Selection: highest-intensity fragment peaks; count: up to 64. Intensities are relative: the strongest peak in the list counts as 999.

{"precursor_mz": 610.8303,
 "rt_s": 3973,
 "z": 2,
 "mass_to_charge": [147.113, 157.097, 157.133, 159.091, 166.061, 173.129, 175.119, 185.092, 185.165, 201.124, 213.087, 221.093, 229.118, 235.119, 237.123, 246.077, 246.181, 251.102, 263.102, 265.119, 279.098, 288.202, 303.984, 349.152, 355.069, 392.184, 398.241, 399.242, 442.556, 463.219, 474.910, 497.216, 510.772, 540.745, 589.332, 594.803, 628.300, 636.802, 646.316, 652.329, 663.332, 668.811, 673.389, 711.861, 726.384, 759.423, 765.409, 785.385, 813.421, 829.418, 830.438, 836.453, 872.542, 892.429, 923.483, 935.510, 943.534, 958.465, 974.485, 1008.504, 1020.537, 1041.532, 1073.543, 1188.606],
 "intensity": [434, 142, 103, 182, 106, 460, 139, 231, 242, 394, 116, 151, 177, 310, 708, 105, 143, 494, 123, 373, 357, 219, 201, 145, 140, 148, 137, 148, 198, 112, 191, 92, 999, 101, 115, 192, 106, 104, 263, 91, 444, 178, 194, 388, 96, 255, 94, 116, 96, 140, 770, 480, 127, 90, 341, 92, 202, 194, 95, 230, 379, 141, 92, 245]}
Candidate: SLPSYGLENLK
Confidence: 0.99
PTMs: none
Precursor error: +1.0 ppm
Backbone bonds with an ion: 5 of 10
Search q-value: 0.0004
From protein: Follicle-stimulating hormone receptor (FSHR, P35376)
Protein positions: 232-242
Measured neutral mass: 1219.646 Da
Residues the ladder does not order: S1-L2, G6-L10
Labelled peaks:
  147.113 y1+
  173.129 a2+
  201.124 b2+
  463.219 int YGLE
  510.772 y9++
  673.389 y6+
  836.453 y7+
  923.483 y8+
  1020.537 y9+

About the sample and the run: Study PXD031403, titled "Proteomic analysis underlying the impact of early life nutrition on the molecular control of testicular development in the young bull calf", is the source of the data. Origin (species): Bos taurus. Recorded for this sample: material: testes parenchyma. Cleaved with trypsin. Tandem mass spectra were obtained on Q Exactive by means of HCD fragmentation.